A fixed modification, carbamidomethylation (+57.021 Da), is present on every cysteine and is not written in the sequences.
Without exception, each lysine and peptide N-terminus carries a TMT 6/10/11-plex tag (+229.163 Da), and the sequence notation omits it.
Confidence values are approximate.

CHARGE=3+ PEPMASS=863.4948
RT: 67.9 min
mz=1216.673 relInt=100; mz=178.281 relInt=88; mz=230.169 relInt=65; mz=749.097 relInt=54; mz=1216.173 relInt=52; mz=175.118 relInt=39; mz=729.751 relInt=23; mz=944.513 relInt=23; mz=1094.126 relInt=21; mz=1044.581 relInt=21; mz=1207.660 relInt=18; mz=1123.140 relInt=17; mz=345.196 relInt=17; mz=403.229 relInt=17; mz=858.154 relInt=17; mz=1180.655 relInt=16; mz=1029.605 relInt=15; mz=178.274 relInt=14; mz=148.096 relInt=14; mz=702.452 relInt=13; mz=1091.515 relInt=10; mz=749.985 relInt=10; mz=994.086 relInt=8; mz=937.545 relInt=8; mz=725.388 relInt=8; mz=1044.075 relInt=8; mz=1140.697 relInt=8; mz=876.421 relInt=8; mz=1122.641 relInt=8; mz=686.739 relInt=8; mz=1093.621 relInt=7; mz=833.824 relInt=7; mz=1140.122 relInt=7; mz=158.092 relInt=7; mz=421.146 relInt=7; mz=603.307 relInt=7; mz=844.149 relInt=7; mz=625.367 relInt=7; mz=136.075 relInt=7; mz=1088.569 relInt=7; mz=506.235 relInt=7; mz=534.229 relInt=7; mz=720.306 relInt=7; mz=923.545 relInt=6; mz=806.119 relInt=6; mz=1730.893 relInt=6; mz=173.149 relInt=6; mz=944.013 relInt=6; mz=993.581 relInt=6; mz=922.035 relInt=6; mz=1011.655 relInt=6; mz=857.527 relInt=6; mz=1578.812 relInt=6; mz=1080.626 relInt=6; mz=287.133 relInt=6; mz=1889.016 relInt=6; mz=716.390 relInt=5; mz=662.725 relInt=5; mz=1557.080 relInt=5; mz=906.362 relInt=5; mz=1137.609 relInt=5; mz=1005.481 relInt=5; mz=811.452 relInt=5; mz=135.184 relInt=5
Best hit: DKPVLEKSQCLAEVER [firm]
Modifications: only the fixed ones
Chemical formula: C104[13C]12H197N26[15N]3O34S
Calculated monoisotopic mass: 2587.4612 Da
Error: +0.5 ppm
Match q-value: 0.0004
Peptide ends: one end was not made by the enzyme
Residues the ladder does not order: P3-L5, S8-Q9, A12-E13, V14-E15
Peak identities: y1-NH3 158.092 | y1 175.118 | intact tag 230.169 | y2-NH3 287.133 | b1 345.196 | y3 403.229 | y5 603.307 | b2 702.452 | y6 716.390 | y7 876.421 | y14^2+ 944.013 | b11^2+ 993.581 | b11^2+ iso1 994.086 | b5 1011.655 | y9 1091.515 | b13^2+ 1093.621 | y15^2+ 1122.641 | y15^2+ iso1 1123.140 | b6 1140.697

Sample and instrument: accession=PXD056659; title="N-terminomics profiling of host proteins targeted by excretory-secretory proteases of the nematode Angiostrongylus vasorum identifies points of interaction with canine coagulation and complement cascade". The study's record names Canis lupus familiaris and Angiostrongylus vasorum. Sample conditions: material: plasma (citrate); health: healthy; tmt channels: Angiostrongylus vasorum ESP-treated and PBS control, 5 dogs each; extract: post-polymer N-terminal peptides (TAILS). The proteins underwent trypsin digestion. Acquired on Orbitrap Fusion Lumos with HCD.